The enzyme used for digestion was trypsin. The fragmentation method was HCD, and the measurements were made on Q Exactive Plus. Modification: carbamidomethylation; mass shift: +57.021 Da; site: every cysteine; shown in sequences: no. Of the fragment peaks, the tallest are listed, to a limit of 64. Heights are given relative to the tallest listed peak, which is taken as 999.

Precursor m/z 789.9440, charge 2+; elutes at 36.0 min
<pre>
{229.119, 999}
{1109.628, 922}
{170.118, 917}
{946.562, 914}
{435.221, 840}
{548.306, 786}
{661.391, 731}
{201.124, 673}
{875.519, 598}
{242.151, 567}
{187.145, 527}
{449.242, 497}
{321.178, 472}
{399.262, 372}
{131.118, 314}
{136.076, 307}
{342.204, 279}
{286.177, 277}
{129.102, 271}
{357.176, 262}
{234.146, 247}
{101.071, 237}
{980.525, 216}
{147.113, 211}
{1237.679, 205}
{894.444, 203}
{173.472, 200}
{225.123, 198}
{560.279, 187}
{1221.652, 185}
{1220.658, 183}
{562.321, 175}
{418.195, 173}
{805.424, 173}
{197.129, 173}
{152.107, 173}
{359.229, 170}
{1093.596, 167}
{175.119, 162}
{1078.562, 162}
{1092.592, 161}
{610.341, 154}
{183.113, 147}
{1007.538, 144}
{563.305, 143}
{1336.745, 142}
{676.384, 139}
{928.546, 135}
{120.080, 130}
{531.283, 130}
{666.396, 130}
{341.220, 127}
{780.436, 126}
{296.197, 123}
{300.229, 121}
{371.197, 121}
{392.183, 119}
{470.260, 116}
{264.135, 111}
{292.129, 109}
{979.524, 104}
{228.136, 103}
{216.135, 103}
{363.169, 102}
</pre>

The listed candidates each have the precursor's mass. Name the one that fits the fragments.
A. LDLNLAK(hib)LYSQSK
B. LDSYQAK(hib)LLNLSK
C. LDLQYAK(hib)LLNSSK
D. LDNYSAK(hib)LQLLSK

Chosen: C (LDLQYAK(hib)LLNSSK).

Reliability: 90%
Peak identities: y1 at 147.113, y2 at 234.146, y3 at 321.178, y4 at 435.221, y5 at 548.306, y6 at 661.391, y7 at 875.519, y8 at 946.562, y9 at 1109.628, y10 at 1237.679, b2 at 229.119, b3 at 342.204, b4 at 470.260, y1-18 at 129.102, y2-18 at 216.135, y4-17 at 418.195, y5-17 at 531.283, y8-18 at 928.546, y9-17 at 1092.592, y10-17 at 1220.658, y10-18^2 at 610.341, a2 at 201.124, int LN at 228.136, int LQ at 242.151, int QY-28 at 264.135, int AK(hib) at 286.177, int QY at 292.129, int LLN at 341.220, int DLQ at 357.176, int QYA at 363.169, int AK(hib)L at 399.262, int YAK(hib) at 449.242, int YAK(hib)L at 562.321, imm Q at 101.071, imm Y at 136.076, y9-17 13C at 1093.596, y10-17 13C at 1221.652